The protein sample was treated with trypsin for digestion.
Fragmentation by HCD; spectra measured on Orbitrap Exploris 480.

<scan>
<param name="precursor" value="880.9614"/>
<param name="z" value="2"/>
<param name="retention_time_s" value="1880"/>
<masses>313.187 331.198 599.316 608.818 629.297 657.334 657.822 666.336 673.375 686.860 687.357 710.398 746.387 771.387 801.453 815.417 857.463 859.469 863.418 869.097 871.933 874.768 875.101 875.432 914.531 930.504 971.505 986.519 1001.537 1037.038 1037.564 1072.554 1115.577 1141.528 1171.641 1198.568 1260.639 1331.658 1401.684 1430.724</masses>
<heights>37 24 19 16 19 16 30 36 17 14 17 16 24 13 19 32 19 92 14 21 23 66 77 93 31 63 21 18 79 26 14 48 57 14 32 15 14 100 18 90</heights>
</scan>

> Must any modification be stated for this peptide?
No.

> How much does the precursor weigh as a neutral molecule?
(m/z − 1.00728) × 2 = 1759.908 Da.

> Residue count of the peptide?
Peptide length = 16 residues.

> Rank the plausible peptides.
LDRVDFIAANTDVQAL
Conf.: very strong
Also possible: none

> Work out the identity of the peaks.
y3-H2O = 313.187; y3 = 331.198; b5 = 599.316; b11++ = 608.818; b12-H2O++ = 657.334; b12-NH3++ = 657.822; b12++ = 666.336; b6 = 746.387; b14-NH3++ = 771.387; b15++ = 815.417; b7 = 859.469; b8 = 930.504; b9 = 1001.537; b10 = 1115.577; b12 = 1331.658; b13 = 1430.724

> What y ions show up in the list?
y3.